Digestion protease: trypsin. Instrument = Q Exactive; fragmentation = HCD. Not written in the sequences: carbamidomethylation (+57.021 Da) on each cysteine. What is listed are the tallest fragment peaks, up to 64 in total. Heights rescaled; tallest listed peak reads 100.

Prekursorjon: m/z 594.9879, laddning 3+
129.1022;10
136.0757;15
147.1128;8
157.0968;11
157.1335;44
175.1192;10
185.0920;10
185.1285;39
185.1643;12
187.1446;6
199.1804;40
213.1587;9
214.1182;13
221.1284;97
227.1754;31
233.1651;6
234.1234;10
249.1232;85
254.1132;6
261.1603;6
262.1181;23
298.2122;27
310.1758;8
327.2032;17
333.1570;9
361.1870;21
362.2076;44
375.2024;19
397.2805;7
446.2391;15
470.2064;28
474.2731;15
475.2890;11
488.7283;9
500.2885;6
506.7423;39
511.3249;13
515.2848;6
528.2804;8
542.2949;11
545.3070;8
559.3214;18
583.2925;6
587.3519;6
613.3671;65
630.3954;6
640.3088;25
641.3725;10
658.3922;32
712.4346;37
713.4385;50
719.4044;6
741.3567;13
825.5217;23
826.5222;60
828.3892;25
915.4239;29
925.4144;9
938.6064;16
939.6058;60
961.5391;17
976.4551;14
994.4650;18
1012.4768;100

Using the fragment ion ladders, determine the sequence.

The precursor sits at m/z 594.9879 with charge 3+, so the neutral mass is 1781.942 Da.

y series from the C-terminal end, starting value H2O + H+ (19.018):
y1 147.1128: +128.0950 = K
y2 310.1758: +163.0630 = Y
y3 470.2064: +160.0306 = C(+57.02)
y4 583.2925: +113.0861 = L/I
y5 640.3088: +57.0163 = G
y6 741.3567: +101.0479 = T
y7 828.3892: +87.0325 = S
y8 915.4239: +87.0347 = S
y9 1012.4768: +97.0529 = P
From: last y ion; to: whole peptide (MH+); difference: 770.47 = an unassigned stretch

Series: b; read from: N-terminus; start: a proton (1.007):
b2 185.1285: +184.1212 = tentatively A + L/I, order unknown
b3 298.2122: +113.0837 = L/I
b4 397.2805: +99.0683 = V
b5 511.3249: +114.0444 = N
b6 658.3922: +147.0673 = F

The complement of y 1012.4768 lies 113.09 from b 658.3922: L/I

From these steps alone: [184.1212]LVNFLPSSTGLCYK. L is written for L/I.

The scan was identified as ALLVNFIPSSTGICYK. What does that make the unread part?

184.1212 = AL (calculated 184.121)
The peptide's calculated mass is 1781.939 Da.

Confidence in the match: 0.99
Annotation: 147.11 (y1), 310.18 (y2), 470.21 (y3), 583.29 (y4), 640.31 (y5), 741.36 (y6), 828.39 (y7), 915.42 (y8), 1012.48 (y9), 506.74 (y9 2+), 185.13 (b2), 298.21 (b3), 397.28 (b4), 511.32 (b5), 658.39 (b6), 129.10 (y1-H2O), 994.47 (y9-H2O), 157.13 (a2), 630.40 (a6), 327.20 (internal-LVN), 361.19 (internal-VNF), 375.20 (internal-NFI), 474.27 (internal-LVNF), 136.08 (immonium Y)
Likely co-fragmented peptide: TFLIVPELVR, charge 2, m/z 593.86; its peaks: 175.12 (y1), 249.12 (b2), 362.21 (b3), 475.29 (b4), 613.37 (y5), 712.43 (y6), 825.52 (y7), 938.61 (y8)